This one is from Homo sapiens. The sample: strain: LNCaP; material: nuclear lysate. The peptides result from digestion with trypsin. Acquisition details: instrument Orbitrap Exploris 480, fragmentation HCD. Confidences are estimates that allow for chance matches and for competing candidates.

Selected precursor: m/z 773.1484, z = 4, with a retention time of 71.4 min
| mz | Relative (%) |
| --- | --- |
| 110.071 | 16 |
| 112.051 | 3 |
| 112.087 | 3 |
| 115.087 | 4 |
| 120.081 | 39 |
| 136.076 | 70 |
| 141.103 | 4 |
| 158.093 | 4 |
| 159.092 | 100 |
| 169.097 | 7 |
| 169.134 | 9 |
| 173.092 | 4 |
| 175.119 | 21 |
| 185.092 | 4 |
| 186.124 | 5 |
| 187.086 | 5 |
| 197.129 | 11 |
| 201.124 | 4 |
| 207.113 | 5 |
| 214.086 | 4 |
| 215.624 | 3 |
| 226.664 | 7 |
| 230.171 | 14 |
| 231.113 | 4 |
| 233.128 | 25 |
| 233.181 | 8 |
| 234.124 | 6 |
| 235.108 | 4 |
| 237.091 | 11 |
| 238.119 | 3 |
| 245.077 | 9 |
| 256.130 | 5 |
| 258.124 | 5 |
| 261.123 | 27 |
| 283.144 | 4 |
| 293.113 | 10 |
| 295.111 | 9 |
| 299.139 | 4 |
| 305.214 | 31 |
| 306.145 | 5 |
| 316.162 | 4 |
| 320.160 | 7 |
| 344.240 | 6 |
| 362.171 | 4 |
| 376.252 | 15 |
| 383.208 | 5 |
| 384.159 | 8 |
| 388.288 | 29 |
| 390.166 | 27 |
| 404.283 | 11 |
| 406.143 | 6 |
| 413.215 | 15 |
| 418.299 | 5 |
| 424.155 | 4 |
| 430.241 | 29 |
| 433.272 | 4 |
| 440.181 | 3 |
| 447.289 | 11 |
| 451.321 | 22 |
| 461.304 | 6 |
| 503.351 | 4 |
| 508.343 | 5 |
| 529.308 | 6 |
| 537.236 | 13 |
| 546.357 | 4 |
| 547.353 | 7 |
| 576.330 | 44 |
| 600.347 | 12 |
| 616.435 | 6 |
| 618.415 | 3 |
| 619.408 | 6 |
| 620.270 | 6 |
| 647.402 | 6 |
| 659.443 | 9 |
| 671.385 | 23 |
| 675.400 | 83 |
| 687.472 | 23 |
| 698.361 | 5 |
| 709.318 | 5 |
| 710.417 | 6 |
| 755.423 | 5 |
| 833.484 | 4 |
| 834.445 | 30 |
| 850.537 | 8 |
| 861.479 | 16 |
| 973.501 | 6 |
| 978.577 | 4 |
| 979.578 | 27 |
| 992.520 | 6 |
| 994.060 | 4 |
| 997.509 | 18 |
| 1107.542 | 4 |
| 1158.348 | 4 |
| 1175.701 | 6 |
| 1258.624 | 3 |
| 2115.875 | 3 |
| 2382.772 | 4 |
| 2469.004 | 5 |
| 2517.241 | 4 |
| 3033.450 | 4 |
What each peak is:
112.09	imm(R-NH3)
120.08	imm(F)
136.08	imm(Y)
158.09	y1-NH3
159.09	imm(W)
169.13	int. VP-CO
175.12	y1
185.09	int. PS
197.13	int. VP
207.11	y4-NH3++
215.62	y4++
235.11	int. YA
238.12	int. PSA-H2O
245.08	int. DE
256.13	int. PSA
293.11	int. EY
305.21	tag ion
306.15	int. YAA
316.16	y3-NH3
376.25	b1
413.22	y4-NH3
430.24	y4
447.29	b2
529.31	y5
547.35	int. K[TMTpro]N
576.33	b3
600.35	y6
647.40	a4
671.39	y7
675.40	b4
710.42	int. YK[TMTpro]N
833.48	a5
834.45	y8
861.48	b5
973.50	b11++
992.52	b6
997.51	y9
1107.54	b7
1258.62	y11
Peptide matches:
1. [TMTpro]-AAEVWMDEYK[TMTpro]NFYYAAVPSAR [0.99]
PTMs: a TMTpro tag on the N-terminus and a TMTpro tag on K10 | Molecular formula: C131[13C]14H211N29[15N]4O39S | Calculated monoisotopic mass: 3088.5614 Da | Matched intensity: 58% | Protein's organism: Homo sapiens | Order not fixed by the main ion series: E8-K10, P18-A20